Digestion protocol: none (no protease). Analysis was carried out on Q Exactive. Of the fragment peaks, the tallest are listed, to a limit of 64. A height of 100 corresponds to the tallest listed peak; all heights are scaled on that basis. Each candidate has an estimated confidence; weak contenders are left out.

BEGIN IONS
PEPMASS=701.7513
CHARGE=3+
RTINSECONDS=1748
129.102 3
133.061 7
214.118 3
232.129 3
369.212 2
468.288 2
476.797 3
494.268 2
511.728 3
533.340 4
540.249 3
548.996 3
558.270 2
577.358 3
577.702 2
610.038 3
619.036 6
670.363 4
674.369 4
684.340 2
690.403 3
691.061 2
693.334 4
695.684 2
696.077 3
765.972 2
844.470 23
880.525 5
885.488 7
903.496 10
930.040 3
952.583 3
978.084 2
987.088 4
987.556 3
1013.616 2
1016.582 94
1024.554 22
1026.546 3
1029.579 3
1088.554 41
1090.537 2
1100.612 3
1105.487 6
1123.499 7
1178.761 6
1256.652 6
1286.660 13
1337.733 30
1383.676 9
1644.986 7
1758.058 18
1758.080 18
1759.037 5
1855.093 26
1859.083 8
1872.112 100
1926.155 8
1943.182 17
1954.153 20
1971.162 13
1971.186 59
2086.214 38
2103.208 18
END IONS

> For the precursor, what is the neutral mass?
2102.232 Da, i.e. (m/z − 1.00728) × 3.

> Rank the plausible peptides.
LPEKRSLKLLKSHNLNVN
Match confidence: 0.99

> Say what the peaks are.
133.061 -> y1; 214.118 -> y2-H2O; 232.129 -> y2; 468.288 -> b4; 476.797 -> b8²⁺; 533.340 -> b9²⁺; 693.334 -> y6-NH3; 696.077 -> p-NH3³⁺; 765.972 -> b13²⁺; 952.583 -> b8; 1178.761 -> b10; 1644.986 -> b14; 1758.080 -> b15; 1855.093 -> b16-NH3; 1872.112 -> b16; 1943.182 -> a17; 1954.153 -> b17-NH3; 1971.186 -> b17

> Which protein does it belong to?
Regulator of MON1-CCZ1 complex (RMC1, Q96DM3), residues 138 to 155.

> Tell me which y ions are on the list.
y1 and y2.

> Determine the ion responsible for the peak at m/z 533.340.
m/z 533.340 = b9²⁺; the first 9 residues (LPEKRSLKL), charge 2+.